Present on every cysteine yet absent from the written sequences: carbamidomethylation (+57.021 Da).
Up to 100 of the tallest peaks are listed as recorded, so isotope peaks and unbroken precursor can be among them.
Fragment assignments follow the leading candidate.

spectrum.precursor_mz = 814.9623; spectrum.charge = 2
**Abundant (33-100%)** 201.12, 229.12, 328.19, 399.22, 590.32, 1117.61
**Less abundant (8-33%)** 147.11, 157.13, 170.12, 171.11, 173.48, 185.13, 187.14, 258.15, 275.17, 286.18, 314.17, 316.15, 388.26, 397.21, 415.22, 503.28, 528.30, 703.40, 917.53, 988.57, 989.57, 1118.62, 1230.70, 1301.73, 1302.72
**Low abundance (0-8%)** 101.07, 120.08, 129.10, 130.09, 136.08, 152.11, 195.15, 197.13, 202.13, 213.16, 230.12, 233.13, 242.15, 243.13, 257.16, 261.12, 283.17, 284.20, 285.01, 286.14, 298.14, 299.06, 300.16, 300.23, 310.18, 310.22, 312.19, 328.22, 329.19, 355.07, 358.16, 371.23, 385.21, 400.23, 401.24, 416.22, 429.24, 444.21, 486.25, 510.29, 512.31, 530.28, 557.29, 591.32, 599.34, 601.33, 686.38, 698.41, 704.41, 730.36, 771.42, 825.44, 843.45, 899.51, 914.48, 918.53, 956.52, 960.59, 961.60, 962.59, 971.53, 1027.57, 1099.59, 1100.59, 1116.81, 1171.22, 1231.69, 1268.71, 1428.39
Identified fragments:
229.12: b2
328.19: b3
201.12: a2
399.22: b4
1117.61: y9
590.32: y5
988.57: y8
703.40: y6
1301.73: y11
917.53: y7
503.28: y4
1118.62: y9 iso1
415.22: internal EAK[hydroxyisobutyryl]
388.26: y3
1230.70: y10
397.21: internal EAK[hydroxyisobutyryl]-H2O
258.15: y2-NH3
157.13: internal AI-CO
286.18: internal AK[hydroxyisobutyryl]
314.17: internal AIE
275.17: y2
316.15: internal LSD
185.13: internal AI
1302.72: y11 iso1
989.57: y8 iso1
147.11: y1
528.30: internal IEAK[hydroxyisobutyryl]
171.11: internal VA
1099.59: y9-H2O
257.16: y2-H2O
918.53: y7 iso1
129.10: y1-H2O
704.41: y6 iso1
230.12: b2 iso1
329.19: b3 iso1
1231.69: y10 iso1
530.28: internal K[hydroxyisobutyryl]LSD
243.13: internal IE
591.32: y5 iso1
310.18: b3-H2O
284.20: internal LVA
300.23: internal K[hydroxyisobutyryl]L-CO
1100.59: y9-H2O iso1
385.21: internal AIEA
429.24: internal LSDL
242.15: internal LQ
130.09: y1-NH3
298.14: internal LSD-H2O
416.22: internal EAK[hydroxyisobutyryl] iso1
328.22: internal K[hydroxyisobutyryl]L
400.23: b4 iso1
686.38: y6-NH3
444.21: internal SDLQ
512.31: b5
371.23: y3-NH3
213.16: internal LV
202.13: a2 iso1
101.07: immonium Q
First choice: DLVAIEAK[hydroxyisobutyryl]LSDLQK (0.90)
Precursor mass error: +4.2 ppm; Matched intensity: 81%; Bond coverage: 12 of 13; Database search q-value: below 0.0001; Protein: Spectrin beta chain, non-erythrocytic 1 (Sptbn1, Q62261); Protein positions: 1004-1017; Measured neutral mass: 1627.910 Da

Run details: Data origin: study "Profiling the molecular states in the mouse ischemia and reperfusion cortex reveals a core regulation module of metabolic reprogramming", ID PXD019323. Sample organism: Mus musculus. The study examines how lactate accumulating during the ischemia stage of ischemic stroke affects brain injury through protein lysine lactylation. Label-free proteome and lactylproteome profiling compared mouse ischemic cortex from sham mice, mice after 6 h ischemia, and mice after 1.5 h ischemia plus 24 h reperfusion, with three replicates per group. Protein digestion was performed with trypsin. These are HCD spectra acquired on Q Exactive Plus.